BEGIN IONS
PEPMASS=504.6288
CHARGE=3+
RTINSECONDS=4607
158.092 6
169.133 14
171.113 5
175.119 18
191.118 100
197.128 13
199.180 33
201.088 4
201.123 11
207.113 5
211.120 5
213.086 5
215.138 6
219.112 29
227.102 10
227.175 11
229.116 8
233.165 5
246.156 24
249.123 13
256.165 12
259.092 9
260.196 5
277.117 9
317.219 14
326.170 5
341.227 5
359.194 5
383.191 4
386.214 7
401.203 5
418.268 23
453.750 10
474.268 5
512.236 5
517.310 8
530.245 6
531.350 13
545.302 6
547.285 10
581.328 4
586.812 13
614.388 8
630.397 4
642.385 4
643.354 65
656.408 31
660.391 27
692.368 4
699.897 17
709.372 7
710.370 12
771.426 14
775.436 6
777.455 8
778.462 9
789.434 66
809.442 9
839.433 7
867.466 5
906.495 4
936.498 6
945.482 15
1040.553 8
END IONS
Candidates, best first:
- LLIARPMTAAVEAR, 99%
Mods: none
Theoretical neutral mass: 1510.8654 Da
Error: -0.5 ppm
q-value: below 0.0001
Protein match: D-isomer specific 2-hydroxyacid dehydrogenase family protein (SPO0913, Q5LUY9)
Precursor neutral mass: 1510.865 Da
Ions assigned: y1-NH3 158.09, y1 175.12, a2 199.18, b2 227.18, y2 246.16, int(IAR) 341.23, y7++ 359.19, y4 474.27, y5 545.30, y11++ 586.81, y12++ 643.35, y13++ 699.90, b7-NH3 778.46, y9 945.48

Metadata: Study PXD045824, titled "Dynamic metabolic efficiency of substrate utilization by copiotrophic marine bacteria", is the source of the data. Organisms in this study: Alteromonas macleodii and Ruegeria pomeroyi DSS-3. Sample conditions: strain: DSS-3; material: cells; medium: acetate. Digestion: trypsin. What were the spectra measured on? Orbitrap Fusion.